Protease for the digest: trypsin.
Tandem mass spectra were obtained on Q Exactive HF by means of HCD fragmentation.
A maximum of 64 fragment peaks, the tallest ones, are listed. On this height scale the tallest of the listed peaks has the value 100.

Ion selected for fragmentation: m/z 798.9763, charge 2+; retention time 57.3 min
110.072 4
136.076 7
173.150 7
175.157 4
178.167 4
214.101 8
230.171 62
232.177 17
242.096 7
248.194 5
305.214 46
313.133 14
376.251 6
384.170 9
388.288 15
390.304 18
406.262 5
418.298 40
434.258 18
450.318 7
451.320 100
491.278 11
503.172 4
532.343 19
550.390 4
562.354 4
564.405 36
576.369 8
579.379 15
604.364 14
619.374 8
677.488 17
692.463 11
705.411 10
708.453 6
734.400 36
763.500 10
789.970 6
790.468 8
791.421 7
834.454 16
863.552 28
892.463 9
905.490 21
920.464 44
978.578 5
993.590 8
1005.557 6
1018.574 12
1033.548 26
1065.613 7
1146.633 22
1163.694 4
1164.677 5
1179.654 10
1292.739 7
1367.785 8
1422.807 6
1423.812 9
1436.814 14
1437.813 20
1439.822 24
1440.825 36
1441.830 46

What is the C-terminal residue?
Lysine, written K.

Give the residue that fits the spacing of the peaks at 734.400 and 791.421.
The residue matching the gap of 57.021 is glycine (G), residue mass 57.021.

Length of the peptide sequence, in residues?
9 residues.

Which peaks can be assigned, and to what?
cleaved tag: 305.214
a1+: 390.304
b1+: 418.298
y1+: 451.320
b2+: 532.343
y2+: 564.405
b3+: 619.374
y3+: 677.488
b4+: 734.400
precursor-H2O++: 789.970
precursor-NH3++: 790.468
b5+: 791.421
y5+: 863.552
b6+: 920.464
y6+: 978.578
a7+: 1005.557
b7+: 1033.548
y7+: 1065.613
b8+: 1146.633
y8+: 1179.654

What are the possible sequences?
(+304.21)-LNSDGEILK(+304.21) (prob. 99%)

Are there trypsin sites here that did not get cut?
It has none.

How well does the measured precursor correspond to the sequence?
The mass error is 0.0 ppm, as the calculated m/z is 798.9763.

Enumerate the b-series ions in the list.
b1, b2, b3, b4, b5, b6, b7 and b8.